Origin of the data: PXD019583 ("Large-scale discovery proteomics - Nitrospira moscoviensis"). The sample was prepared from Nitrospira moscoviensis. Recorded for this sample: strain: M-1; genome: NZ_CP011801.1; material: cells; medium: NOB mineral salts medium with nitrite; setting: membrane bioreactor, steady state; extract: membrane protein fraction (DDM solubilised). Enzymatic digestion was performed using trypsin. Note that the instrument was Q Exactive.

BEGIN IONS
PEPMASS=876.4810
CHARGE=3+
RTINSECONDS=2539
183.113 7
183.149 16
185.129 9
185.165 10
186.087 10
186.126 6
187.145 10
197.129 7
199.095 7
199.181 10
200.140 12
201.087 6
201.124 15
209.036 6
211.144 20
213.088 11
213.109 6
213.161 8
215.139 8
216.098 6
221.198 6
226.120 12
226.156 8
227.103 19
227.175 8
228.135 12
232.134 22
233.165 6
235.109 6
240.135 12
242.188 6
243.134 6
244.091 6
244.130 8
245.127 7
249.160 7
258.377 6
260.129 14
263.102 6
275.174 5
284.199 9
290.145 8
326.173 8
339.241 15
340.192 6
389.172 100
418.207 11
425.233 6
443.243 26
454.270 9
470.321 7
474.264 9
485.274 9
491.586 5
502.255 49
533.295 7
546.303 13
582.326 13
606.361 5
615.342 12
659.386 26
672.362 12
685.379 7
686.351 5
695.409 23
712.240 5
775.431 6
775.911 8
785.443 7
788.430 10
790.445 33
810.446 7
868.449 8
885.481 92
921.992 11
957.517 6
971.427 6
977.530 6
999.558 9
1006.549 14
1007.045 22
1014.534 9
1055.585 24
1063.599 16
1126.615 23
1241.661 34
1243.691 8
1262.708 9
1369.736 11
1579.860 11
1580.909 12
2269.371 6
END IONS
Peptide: FLEILGIFDPLKDAGLPELKQDR 0.90
Monoisotopic mass: 2626.4370 Da | Precursor error: -6.0 ppm | Cleavages seen: 12 of 22 | Protein: Small ribosomal subunit protein bS16 (rpsP, A0A0K2GGK0) | Position in protein: 33-55 | Protein's organism: Nitrospira moscoviensis | Precursor neutral mass: 2626.421 Da | Residues the ladder does not order: F1-L5, G6-D9, P10-L11, G15-L16, D22-R23
Interpreted peaks:
* 885.481 = y7
* 1241.661 = y11
* 790.445 = y14 2+
* 659.386 = y5
* 443.243 = y7 2+
* 1055.585 = y9
* 1126.615 = y10
* 1007.045 = y18 2+ 13C
* 339.241 = internal PLK
* 1006.549 = y18 2+
* 582.326 = internal PLKDAG
* 546.303 = y4
* 1369.736 = y12
* 418.207 = y3
* 1579.860 = y14
* 788.430 = y6
* 284.199 = internal ILG
* 485.274 = b4-H2O
* 454.270 = internal DPLK
* 290.145 = y2
* 326.173 = internal DPL
* 868.449 = y7-NH3
* 685.379 = y12 2+
* 244.091 = internal DAG
* 233.165 = a2